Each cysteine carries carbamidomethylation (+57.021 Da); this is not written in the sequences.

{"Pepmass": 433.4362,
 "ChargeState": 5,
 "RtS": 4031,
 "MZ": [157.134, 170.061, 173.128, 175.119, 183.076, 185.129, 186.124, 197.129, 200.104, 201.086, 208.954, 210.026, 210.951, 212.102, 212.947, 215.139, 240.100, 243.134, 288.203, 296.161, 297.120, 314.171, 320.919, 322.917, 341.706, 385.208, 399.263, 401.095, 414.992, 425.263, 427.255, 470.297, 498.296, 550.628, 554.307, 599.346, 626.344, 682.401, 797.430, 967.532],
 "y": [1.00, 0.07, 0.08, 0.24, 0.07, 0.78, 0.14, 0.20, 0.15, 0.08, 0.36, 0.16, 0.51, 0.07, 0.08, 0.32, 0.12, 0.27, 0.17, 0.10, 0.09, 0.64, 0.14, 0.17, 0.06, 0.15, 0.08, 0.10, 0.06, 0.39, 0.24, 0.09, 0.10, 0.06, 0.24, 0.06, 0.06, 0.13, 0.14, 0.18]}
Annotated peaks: {"a2": 157.134, "y1": 175.119, "internal AE-H2O": 183.076, "b2": 185.129, "internal GK": 186.124, "internal AQ": 200.104, "internal AE": 201.086, "internal LE-CO": 215.139, "internal LE": 243.134, "y2": 288.203, "b3-H2O": 296.161, "b3": 314.171, "y5^2": 341.706, "a4": 399.263, "y3": 425.263, "b4": 427.255, "a5": 470.297, "b5": 498.296, "y4": 554.307, "y5": 682.401, "y6": 797.430, "y8": 967.532}
Leading candidate: ALELAQQGAEGKGLDKEHLR [very strong]
Modifications: none
Molecular formula: C92H155N29O31
Monoisotopic mass: 2162.1444 Da
Precursor error: +0.1 ppm
Explained intensity: 69%
Bond coverage: 11 of 19
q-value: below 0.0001
Species: Leishmania tarentolae
Residues the ladder does not order: A1-L2, Q6-K12, G13-L14

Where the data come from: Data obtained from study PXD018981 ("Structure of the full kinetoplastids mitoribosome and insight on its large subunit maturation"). The study covers Leishmania tarentolae and Trypanosoma cruzi cruzi. Cryo-EM study of mitoribosomes purified from the kinetoplastid parasites Leishmania tarentolae and Trypanosoma cruzi. Proteomics of the purified mitoribosome samples identifies their protein composition. The two species are analysed separately, without a treatment comparison. Proteolysis: trypsin. The spectra were recorded on Q Exactive.